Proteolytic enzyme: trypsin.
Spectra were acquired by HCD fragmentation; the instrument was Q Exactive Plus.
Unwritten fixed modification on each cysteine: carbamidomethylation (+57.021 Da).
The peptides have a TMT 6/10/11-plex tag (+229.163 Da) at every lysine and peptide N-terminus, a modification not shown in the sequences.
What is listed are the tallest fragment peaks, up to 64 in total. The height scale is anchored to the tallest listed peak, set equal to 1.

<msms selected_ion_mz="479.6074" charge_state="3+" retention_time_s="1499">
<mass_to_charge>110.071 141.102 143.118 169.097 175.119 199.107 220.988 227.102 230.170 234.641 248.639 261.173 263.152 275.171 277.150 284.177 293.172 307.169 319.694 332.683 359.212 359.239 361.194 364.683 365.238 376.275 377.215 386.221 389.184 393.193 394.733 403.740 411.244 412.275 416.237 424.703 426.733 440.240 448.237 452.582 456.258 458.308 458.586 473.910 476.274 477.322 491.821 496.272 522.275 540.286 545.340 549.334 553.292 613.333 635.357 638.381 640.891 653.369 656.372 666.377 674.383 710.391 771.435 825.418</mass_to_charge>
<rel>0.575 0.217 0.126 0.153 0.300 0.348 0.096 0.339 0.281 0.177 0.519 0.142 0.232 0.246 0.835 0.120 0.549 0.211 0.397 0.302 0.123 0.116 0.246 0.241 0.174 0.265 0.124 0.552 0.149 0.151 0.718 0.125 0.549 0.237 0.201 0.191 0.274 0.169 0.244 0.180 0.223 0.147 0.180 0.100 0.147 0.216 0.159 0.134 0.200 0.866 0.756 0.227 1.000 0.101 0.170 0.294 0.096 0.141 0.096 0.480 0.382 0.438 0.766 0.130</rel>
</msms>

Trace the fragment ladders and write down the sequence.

The 3+ precursor at m/z 479.6074 corresponds to a neutral mass of 1435.800 Da.

Stepping through the y ions from the C-terminus, beginning from water plus a proton (19.018):
y1 175.119: +156.101 = R
y3 359.239: +184.120 = perhaps A + L/I (order unknown)
y4 458.308: +99.069 = V
y5 545.340: +87.032 = S
y6 674.383: +129.043 = E
y7 771.435: +97.052 = P
Intact peptide (MH+) less the final y ion: 665.37 = a gap that this step does not resolve

Take a proton (1.007) as the start and read the b series from the N-terminus:
b1 359.212: +358.205 = E with the terminal +229.16
b2 496.272: +137.060 = H
b3 553.292: +57.020 = G
b4 666.377: +113.085 = L/I

So far the sequence reads EHGLPESV[184.120]R, with masses in place of the unread parts. Mass does not tell L from I, so L stands for either.

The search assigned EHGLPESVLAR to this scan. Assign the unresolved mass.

- LA: calculated 184.121, observed 184.120
Its calculated mass is 1435.799 Da, and the precursor gives 1435.800.

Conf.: very high, 99%
What each peak is: immonium H at 110.071, y1 at 175.119, cleaved tag at 230.170, b2(2+) at 248.639, b3(2+) at 277.150, b1 at 359.212, y3 at 359.239, y7-H2O(2+) at 377.215, y7(2+) at 386.221, y4 at 458.308, b2 at 496.272, y5 at 545.340, b3 at 553.292, a4 at 638.381, y6-H2O at 656.372, b4 at 666.377, y6 at 674.383, y7 at 771.435